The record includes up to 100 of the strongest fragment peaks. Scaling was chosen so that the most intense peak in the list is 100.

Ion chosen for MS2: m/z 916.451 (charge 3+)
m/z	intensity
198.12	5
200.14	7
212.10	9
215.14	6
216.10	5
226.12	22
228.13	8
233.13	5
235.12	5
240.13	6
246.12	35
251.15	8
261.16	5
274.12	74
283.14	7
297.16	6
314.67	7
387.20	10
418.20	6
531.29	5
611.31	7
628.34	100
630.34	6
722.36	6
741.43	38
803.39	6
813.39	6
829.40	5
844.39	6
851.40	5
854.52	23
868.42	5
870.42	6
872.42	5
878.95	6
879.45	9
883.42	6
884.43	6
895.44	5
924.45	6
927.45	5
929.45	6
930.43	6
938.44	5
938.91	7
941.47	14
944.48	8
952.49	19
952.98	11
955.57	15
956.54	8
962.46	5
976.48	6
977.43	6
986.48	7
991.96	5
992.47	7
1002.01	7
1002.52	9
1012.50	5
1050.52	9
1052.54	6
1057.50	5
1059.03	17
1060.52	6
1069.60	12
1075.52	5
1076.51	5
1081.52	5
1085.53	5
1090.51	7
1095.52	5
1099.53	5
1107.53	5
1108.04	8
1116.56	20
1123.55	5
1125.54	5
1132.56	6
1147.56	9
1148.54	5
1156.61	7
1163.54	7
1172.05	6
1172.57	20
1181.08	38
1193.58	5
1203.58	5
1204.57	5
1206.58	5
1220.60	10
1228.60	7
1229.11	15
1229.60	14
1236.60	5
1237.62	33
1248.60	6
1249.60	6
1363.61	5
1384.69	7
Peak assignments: 418.20 (y3+ +QDR), 531.29 (y4+ +L), 628.34 (y5+ +P), 314.67 (y5++), 741.43 (y6+ +L), 854.52 (y7+ +L), 955.57 (y8+ +T), 1069.60 (y9+ +N), 1156.61 (y10+ +S), 878.95 (y15++), 952.49 (y16++ +F), 1002.01 (y17++ +V), 1059.03 (y18++ +N), 1116.56 (y19++ +D), 1181.08 (y20++ +E), 1237.62 (y21++ +I), 274.12 (b2+ +SW), 387.20 (b3+ +I), 844.39 (b7+), 1147.56 (b9+ +FR), 1248.60 (b10+ +T), 1363.61 (b11+ +D), 1060.52 (b18++), 1229.60 (b21++ +PLQ), 611.31 (y5-NH3+), 1050.52 (y18-NH3++), 1107.53 (y19-H2O++), 1108.04 (y19-NH3++), 1172.05 (y20-H2O++), 1172.57 (y20-NH3++), 1228.60 (y21-H2O++), 1229.11 (y21-NH3++), 938.91 (b16-NH3++), 1220.60 (b21-H2O++), 246.12 (a2+), 215.14 (int. TL), 216.10 (int. NT), 879.45 (y15++ 13C), 1002.52 (y17++ 13C), 1249.60 (b10+ 13C)
Call: SWIEDNVFRTDNNSNTLLPLQDR
P(correct): 99%
Molecular formula: C118H183N35O41; Calculated monoisotopic mass: 2746.3311 Da; Explained intensity: 63%; Backbone bonds with an ion: 19 of 22; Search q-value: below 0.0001; Species: Mus musculus; Precursor neutral mass: 2746.331 Da

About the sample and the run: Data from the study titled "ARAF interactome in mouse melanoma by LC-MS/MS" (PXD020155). The sample originates from Mus musculus. NP40 lysis; anti-ARAF immunoprecipitation with protein-A magnetic beads; on-bead trypsin/LysC digestion; C18 StageTip desalting; nanoLC on a 50 cm C18 column; Q Exactive HF-X, data-dependent top-20 HCD, label-free. Recorded for this sample: strain: NRAS-mutated mouse melanoma cells; material: cultured melanoma cells; medium: HAM F-12 with 10% fetal bovine serum; extract: anti-ARAF immunoprecipitation, on-bead tryptic digest. Enzyme: trypsin. Run on Q Exactive HF-X, fragmented with HCD.